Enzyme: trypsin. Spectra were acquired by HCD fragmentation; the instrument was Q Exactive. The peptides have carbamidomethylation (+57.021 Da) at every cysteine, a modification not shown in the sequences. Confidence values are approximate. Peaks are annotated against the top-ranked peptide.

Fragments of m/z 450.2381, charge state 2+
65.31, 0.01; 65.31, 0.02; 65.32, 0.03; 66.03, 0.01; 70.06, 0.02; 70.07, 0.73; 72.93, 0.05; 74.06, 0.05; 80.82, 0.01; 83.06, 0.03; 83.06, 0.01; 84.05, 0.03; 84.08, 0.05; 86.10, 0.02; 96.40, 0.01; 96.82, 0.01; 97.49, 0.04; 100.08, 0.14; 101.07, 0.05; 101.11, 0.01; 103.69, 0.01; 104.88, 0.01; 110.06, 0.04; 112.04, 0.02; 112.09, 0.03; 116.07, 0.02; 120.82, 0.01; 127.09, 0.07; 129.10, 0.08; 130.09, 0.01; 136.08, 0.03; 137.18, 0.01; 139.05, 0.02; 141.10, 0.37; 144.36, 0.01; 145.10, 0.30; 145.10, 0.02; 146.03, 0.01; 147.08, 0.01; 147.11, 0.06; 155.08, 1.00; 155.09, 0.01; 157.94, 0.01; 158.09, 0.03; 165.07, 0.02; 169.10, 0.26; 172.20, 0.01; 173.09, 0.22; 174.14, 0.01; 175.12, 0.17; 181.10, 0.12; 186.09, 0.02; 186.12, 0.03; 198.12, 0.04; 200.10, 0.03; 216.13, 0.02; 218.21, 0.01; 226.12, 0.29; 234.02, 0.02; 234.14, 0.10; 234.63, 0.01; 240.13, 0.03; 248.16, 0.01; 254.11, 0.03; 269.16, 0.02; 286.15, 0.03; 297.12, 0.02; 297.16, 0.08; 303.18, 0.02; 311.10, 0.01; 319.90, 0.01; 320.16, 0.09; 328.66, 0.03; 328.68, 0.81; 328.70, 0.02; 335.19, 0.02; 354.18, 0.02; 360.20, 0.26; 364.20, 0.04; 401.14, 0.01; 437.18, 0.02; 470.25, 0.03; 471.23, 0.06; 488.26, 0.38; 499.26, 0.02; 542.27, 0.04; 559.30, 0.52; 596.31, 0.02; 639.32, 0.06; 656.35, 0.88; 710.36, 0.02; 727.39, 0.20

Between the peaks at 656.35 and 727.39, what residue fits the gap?
Measured gap 71.04 versus residue mass 71.04: a match to alanine (A).

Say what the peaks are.
70.07 is P immonium, 74.06 is T immonium, 84.05 is Q-NH3 immonium, 101.07 is Q immonium, 112.09 is R-NH3 immonium, 141.10 is internal AP-CO, 145.10 is a(2), 155.08 is b(2)-H2O, 158.09 is y(1)-NH3, 169.10 is internal AP, 173.09 is b(2), 175.12 is y(1), 186.09 is internal QG, 200.10 is internal AQ, 216.13 is a(3), 226.12 is b(3)-H2O, 240.13 is internal APA, 286.15 is y(2)-NH3, 297.16 is internal PAQ, 303.18 is y(2), 320.16 is y(6)-NH3++, 328.68 is y(6)++, 354.18 is internal PAQG, 360.20 is y(3), 364.20 is y(7)++, 470.25 is y(4)-H2O, 471.23 is y(4)-NH3, 488.26 is y(4), 542.27 is y(5)-NH3, 559.30 is y(5), 639.32 is y(6)-NH3, 656.35 is y(6), 710.36 is y(7)-NH3, 727.39 is y(7)

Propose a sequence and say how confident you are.
ATAPAQGQR
Chance of being right: 99%

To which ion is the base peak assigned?
m/z: 155.08 | Ion: b(2)-H2O | Description: the first 2 residues (AT), charge 1+ after loss of water

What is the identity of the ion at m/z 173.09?
At m/z 173.09 the ion is b(2), which denotes the first 2 residues (AT), charge 1+.

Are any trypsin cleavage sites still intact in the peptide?
None were missed.